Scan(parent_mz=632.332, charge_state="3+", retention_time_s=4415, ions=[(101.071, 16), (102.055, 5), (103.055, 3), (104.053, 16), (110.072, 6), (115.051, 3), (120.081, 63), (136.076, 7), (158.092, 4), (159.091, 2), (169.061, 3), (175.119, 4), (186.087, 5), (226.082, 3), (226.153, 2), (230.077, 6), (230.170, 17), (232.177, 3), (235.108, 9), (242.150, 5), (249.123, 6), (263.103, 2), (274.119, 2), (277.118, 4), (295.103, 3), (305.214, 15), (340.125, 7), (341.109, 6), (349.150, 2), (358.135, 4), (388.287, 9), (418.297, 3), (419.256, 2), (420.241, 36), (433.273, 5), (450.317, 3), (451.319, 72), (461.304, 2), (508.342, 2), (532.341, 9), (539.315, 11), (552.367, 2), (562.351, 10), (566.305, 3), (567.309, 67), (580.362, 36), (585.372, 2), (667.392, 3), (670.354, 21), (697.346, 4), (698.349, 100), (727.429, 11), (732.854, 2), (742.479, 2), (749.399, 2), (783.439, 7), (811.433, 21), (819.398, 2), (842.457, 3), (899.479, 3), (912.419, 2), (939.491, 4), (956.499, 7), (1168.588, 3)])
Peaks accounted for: 451.319 y1, 580.362 y2, 727.429 y3, 842.457 y4, 899.479 y5, 956.499 y6, 420.241 b1, 567.309 b2, 698.349 b3, 811.433 b4, 939.491 b5, 562.351 y2-H2O, 539.315 a2, 670.354 a3, 783.439 a4, 115.051 GG internal, 158.092 QG-CO internal, 186.087 QG internal, 230.077 GGD internal, 235.108 DF-CO internal, 242.150 IQ internal, 249.123 FE-CO internal, 263.103 DF internal, 277.118 FE internal, 358.135 QGGD internal, 101.071 immonium Q, 102.055 immonium E, 104.053 immonium M, 120.081 immonium F, 305.214 cleaved tag
Proposed peptide: [TMTpro]-DFMIQGGDFEK[TMTpro], probability 99%
Mods: a TMTpro tag on the N-terminus and a TMTpro tag on K11; Theoretical neutral mass: 1893.9792 Da; Backbone bonds with an ion: 10 of 10; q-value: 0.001; Neutral mass: 1893.974 Da; Residues whose order the peaks leave open: none

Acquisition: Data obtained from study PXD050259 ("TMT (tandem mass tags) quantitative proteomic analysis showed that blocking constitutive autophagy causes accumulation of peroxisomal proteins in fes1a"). The sample was sourced from Arabidopsis thaliana. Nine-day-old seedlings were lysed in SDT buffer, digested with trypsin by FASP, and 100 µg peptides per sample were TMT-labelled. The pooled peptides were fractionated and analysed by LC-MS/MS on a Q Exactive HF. Experimental condition: material: seedlings; medium: MS solid medium. Protein cleavage by trypsin. Data were collected with HCD fragmentation on Q Exactive HF.